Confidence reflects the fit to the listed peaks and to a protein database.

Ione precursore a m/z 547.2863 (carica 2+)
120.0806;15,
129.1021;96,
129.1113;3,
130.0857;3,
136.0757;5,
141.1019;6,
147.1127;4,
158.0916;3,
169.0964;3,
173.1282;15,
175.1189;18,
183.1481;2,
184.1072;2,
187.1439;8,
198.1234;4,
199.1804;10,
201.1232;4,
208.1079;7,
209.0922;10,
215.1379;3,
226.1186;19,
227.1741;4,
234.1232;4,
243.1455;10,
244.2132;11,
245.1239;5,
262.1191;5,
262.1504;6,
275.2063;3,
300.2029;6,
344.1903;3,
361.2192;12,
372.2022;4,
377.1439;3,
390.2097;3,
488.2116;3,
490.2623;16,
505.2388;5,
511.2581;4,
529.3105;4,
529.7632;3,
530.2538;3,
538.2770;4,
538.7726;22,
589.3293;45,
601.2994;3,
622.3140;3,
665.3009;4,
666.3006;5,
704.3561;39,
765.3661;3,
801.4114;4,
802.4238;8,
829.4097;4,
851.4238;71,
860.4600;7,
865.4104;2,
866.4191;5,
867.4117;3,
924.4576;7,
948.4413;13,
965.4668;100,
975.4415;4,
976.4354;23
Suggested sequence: KNFDVEVSR (0.99)
Modified residues: none
Elemental formula: C47H76N14O16
Calculated mass: 1092.5564 Da
Precursor mass error: +1.5 ppm
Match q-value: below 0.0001
Protein: 90 kDa heat shock protein, putative (EHI_163480, C4M3S9)
Measured neutral mass: 1092.558 Da
Matched peaks:
ion	m/z
y1 +R	175.1189
y2 +S	262.1504
y3 +V	361.2192
y4 +E	490.2623
y5 +V	589.3293
y6 +D	704.3561
y7 +F	851.4238
y8 +N	965.4668
b2 +KN	243.1455
b3 +F	390.2097
b4 +D	505.2388
y1-NH3	158.0916
y2-NH3	245.1239
y3-NH3	344.1903
y8-NH3	948.4413
b2-NH3	226.1186
b3-H2O	372.2022
b4-NH3	488.2116
precursor-H2O^2+	538.2770
precursor-NH3^2+	538.7726
NF-CO internal	234.1232
NF internal	262.1191
NFD internal	377.1439
imm F	120.0806

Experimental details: Sample origin: Entamoeba histolytica HM-1:IMSS. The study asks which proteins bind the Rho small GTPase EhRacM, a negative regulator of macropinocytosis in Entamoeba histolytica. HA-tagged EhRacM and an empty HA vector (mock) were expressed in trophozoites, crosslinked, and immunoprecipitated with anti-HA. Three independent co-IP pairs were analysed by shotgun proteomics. Proteins were digested with trypsin. Instrument: Orbitrap Fusion Lumos.